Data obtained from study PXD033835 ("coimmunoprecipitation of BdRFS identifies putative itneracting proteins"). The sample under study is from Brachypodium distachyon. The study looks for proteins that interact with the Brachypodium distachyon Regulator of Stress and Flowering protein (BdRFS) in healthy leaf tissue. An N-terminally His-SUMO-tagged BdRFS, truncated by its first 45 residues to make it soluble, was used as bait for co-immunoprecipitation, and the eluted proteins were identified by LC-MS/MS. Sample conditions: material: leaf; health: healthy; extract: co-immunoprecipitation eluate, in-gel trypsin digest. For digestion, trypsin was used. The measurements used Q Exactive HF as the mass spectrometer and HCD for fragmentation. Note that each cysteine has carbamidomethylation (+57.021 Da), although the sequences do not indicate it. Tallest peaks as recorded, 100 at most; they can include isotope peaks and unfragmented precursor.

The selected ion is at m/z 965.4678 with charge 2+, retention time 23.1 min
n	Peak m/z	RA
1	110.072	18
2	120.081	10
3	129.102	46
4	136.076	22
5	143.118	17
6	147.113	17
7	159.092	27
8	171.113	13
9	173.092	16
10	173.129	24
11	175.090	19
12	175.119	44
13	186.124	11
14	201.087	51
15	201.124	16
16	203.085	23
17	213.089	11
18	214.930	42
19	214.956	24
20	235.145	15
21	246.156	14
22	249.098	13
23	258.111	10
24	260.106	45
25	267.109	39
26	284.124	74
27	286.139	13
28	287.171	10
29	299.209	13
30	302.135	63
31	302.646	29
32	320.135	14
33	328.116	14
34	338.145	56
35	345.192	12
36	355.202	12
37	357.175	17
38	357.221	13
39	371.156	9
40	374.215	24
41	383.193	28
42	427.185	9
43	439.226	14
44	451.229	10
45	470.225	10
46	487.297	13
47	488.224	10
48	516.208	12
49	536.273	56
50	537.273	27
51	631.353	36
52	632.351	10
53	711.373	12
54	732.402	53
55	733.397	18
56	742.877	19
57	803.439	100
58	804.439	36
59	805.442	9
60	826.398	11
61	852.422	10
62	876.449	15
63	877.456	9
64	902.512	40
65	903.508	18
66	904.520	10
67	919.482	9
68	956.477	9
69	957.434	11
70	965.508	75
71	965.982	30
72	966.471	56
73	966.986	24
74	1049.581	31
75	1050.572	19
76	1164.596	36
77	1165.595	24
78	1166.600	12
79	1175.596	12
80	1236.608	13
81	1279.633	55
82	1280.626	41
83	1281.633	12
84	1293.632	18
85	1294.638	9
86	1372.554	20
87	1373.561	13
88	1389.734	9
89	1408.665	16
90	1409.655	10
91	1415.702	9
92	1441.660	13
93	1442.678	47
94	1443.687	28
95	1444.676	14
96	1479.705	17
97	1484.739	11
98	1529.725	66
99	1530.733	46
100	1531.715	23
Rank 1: AETVSYDDFVATGSLGAAR
Match probability: 99%
Error: +4.9 ppm; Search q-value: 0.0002; From protein: Obg-like ATPase 1 (LOC100824531, I1GMN0); Residues: 386-404; Precursor neutral mass: 1928.921 Da
Ion assignments: 120.081 = immonium F; 136.076 = immonium Y; 143.118 = internal VA-28; 171.113 = internal VA; 173.092 = a2; 173.129 = internal TV-28; 175.119 = y1; 201.087 = b2; 201.124 = internal TV; 246.156 = y2; 284.124 = b3-18; 302.135 = b3; 374.215 = y4; 383.193 = b4-18; 470.225 = b5-18; 487.297 = y5; 631.353 = y7; 632.351 = y7+i; 732.402 = y8; 803.439 = y9; 804.439 = y9+i; 805.442 = y9+2i; 902.512 = y10; 1049.581 = y11; 1164.596 = y12; 1165.595 = y12+i; 1166.600 = y12+2i; 1279.633 = y13; 1280.626 = y13+i; 1281.633 = y13+2i; 1442.678 = y14; 1443.687 = y14+i; 1529.725 = y15; 1530.733 = y15+i